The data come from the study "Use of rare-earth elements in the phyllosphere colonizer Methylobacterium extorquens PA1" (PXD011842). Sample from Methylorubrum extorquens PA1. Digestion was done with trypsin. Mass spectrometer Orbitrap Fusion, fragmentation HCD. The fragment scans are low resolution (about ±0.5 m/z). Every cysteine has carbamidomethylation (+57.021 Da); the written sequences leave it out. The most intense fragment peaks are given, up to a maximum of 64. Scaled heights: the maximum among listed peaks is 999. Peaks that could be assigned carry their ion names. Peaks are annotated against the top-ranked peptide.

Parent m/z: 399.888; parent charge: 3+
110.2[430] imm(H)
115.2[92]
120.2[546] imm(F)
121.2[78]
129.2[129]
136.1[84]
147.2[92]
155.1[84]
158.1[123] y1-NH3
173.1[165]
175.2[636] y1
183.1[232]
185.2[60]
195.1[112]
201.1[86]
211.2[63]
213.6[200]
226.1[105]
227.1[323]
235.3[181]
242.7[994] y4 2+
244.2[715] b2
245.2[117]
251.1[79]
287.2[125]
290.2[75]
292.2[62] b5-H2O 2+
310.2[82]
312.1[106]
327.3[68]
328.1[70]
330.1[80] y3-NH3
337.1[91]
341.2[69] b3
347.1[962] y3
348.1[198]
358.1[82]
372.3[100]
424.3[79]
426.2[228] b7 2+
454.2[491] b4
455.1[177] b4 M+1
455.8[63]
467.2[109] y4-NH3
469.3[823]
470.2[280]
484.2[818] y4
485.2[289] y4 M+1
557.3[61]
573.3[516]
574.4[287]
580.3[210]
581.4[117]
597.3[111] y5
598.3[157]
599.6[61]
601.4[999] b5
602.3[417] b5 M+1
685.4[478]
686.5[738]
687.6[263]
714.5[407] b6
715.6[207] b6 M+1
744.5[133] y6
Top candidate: SRPLFIHGDR (99%)
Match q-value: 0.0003 | Source protein: ATP-dependent Clp protease ATP-binding subunit ClpX (clpX, A9W5F6) | Location: 404-413 | Precursor neutral mass: 1196.642 Da | Stretches of unproven order: S1-R2, G8-D9